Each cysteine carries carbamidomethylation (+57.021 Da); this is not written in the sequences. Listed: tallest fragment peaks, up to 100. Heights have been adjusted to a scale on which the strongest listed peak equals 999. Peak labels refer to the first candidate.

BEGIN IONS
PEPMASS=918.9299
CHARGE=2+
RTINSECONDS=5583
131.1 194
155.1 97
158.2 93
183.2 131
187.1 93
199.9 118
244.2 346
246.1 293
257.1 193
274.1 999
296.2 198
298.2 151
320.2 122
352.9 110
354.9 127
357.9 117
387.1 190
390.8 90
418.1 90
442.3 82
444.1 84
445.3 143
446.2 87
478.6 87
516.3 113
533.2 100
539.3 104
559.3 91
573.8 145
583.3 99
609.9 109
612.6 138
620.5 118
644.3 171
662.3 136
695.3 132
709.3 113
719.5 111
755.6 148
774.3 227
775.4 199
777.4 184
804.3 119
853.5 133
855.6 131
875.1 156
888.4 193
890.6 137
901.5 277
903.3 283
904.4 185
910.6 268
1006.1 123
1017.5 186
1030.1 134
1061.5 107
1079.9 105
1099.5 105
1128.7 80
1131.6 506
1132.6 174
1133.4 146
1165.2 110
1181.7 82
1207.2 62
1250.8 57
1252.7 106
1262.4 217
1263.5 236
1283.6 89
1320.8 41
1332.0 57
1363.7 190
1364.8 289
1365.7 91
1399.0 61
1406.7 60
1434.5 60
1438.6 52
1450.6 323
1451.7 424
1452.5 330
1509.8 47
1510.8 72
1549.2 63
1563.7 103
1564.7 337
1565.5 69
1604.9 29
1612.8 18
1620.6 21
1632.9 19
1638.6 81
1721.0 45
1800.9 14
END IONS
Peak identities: y2 +PK = 244.2, y4 +CE = 533.2, y6 +LQ = 774.3, y7 +E = 903.3, y9 +DL = 1131.6, y10 +M = 1262.4, y11 +T = 1363.7, y12 +S = 1450.6, y13 +L = 1563.7, b2 +LC = 274.1, b3 +L = 387.1, y4-NH3 = 516.3, y5-NH3 = 644.3, a2 = 246.1, y7 isotope = 904.4, y9 isotope = 1132.6
Top candidate: LCLSTMDLELQCEPK, probability 99%
Modified residues: only the fixed ones
Formula: C76H129N19O27S3
Theoretical neutral mass: 1835.8467 Da
Explained intensity: 31%
Cleavages seen: 9 of 14
Protein's organism: Danio rerio
Measured neutral mass: 1835.845 Da
Residues the ladder does not order: L1-C2, D7-L8, L10-Q11, C12-E13, P14-K15

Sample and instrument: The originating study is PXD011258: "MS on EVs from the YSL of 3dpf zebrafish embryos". Species: Danio rerio. Sample details: material: extracellular vesicles. Digested with trypsin. Instrument: LTQ Orbitrap, HCD. Fragment m/z values are accurate only to about 0.5.